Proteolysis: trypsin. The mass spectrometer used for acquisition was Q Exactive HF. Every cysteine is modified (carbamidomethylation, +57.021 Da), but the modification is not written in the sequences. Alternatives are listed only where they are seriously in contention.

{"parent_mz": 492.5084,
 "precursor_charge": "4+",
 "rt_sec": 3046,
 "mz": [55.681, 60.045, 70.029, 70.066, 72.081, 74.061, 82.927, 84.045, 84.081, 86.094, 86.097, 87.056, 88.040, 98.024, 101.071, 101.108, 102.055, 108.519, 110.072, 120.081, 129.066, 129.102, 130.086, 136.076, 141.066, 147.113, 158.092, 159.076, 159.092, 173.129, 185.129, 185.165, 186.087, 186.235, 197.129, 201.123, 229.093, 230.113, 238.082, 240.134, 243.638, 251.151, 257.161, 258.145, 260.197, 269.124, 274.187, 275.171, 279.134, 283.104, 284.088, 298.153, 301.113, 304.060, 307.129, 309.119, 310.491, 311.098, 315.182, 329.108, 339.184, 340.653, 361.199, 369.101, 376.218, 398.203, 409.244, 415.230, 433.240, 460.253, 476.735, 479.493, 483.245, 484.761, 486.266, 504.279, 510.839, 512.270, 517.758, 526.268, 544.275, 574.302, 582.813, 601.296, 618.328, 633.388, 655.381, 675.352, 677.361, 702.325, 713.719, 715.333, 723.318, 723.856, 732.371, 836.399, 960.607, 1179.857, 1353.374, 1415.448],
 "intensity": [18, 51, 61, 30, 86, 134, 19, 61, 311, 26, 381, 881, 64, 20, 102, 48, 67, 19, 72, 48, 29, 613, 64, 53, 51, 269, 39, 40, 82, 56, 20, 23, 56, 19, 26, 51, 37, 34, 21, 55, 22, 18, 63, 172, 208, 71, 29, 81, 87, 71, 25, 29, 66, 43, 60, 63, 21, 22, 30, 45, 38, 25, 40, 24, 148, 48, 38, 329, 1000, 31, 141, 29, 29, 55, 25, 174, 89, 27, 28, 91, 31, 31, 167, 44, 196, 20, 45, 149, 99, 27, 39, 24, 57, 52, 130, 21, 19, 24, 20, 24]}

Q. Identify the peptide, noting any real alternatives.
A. KWSGNELHVLANNAGTQK
Match confidence: very strong, 99%
Runners-up: none

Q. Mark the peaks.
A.
immonium S 60.045
immonium V 72.081
y(1)^2 74.061
immonium E-18 84.045
immonium K-17 84.081
immonium L/I 86.097
immonium N 87.056
immonium Q 101.071
a(1) 101.108
immonium E 102.055
immonium H 110.072
AG internal 129.066
y(1)-18 129.102
y(1)-17 130.086
GT-18 internal 141.066
y(1) 147.113
b(2)^2 158.092
GT internal 159.076
immonium W 159.092
LA internal 185.129
AN internal 186.087
NN internal 229.093
TQ internal 230.113
y(5)-18^2 243.638
LH internal 251.151
y(2)-18 257.161
y(2)-17 258.145
y(2) 275.171
GNE-18 internal 283.104
b(2)-17 298.153
GNE internal 301.113
b(2) 315.182
y(3) 376.218
y(4)-18 415.230
y(4) 433.240
b(8)^2 476.735
y(5)-18 486.266
y(5) 504.279
b(14)^3 512.270
b(9)-17^2 517.758
b(9)^2 526.268
b(10)-17^2 574.302
b(10)^2 582.813
y(6)-17 601.296
y(6) 618.328
b(12)^2 675.352
b(6) 702.325
y(7)-17 715.333
b(13)-17^2 723.856
y(7) 732.371

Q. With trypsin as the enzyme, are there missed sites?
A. 1, C-terminal to K1.

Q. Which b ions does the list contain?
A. b2, b6, b8, b9, b10, b12 and b14.

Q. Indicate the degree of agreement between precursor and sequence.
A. m/z (calc) = 492.5078; error = +1.2 ppm.

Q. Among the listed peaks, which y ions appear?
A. y1, y2, y3, y4, y5, y6 and y7.